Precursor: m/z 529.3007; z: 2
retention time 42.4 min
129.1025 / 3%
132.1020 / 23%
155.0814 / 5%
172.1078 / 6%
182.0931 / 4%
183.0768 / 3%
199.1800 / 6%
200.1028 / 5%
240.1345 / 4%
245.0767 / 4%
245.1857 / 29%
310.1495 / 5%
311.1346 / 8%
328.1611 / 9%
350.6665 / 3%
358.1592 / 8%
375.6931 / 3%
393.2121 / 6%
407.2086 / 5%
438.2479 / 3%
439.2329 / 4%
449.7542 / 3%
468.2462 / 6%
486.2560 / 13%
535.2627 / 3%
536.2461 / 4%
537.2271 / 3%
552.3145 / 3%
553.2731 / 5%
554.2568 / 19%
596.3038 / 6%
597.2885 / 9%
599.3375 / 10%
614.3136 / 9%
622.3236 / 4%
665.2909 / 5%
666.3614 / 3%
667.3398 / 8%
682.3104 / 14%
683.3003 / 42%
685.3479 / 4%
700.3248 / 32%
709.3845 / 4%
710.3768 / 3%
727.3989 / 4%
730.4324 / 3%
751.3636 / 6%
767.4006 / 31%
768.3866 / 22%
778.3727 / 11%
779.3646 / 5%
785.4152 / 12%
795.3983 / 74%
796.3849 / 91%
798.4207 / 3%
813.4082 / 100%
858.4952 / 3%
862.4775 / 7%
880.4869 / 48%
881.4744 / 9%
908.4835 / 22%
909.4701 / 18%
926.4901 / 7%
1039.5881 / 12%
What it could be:
- QAQKDELIL (99%)
Modifications: none; Chemical formula: C46H80N12O16; Monoisotopic mass: 1056.5815 Da; Mass error: +5.0 ppm; Bonds covered: 5 of 8; From protein: Large ribosomal subunit protein uL6 (RPL9, P32969); Location: 138-146; Species: Homo sapiens; Observed mass: 1056.587 Da; Stretches of unproven order: Q1-A2, K4-E6
Annotated peaks:
ion	m/z
y_1	132.1020
a_2	172.1078
b_2-H2O	182.0931
b_2-NH3	183.0768
b_2	200.1028
DE internal	245.0767
y_2	245.1857
b_3-H2O	310.1495
b_3-NH3	311.1346
b_3	328.1611
b_6++	350.6665
DEL internal	358.1592
b_7++	407.2086
b_4-H2O	438.2479
b_4-NH3	439.2329
KDEL internal	486.2560
b_5-H2O	553.2731
b_5-NH3	554.2568
b_6-H2O	682.3104
b_6-NH3	683.3003
b_6	700.3248
y_6	730.4324
a_7	785.4152
b_7-H2O	795.3983
b_7-NH3	796.3849
b_7	813.4082
y_7	858.4952
b_8-H2O	908.4835
b_8-NH3	909.4701
b_8	926.4901

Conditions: The sample was sourced from Homo sapiens. Proteolytic digestion was not part of the sample preparation. Tandem mass spectra were obtained on Q Exactive.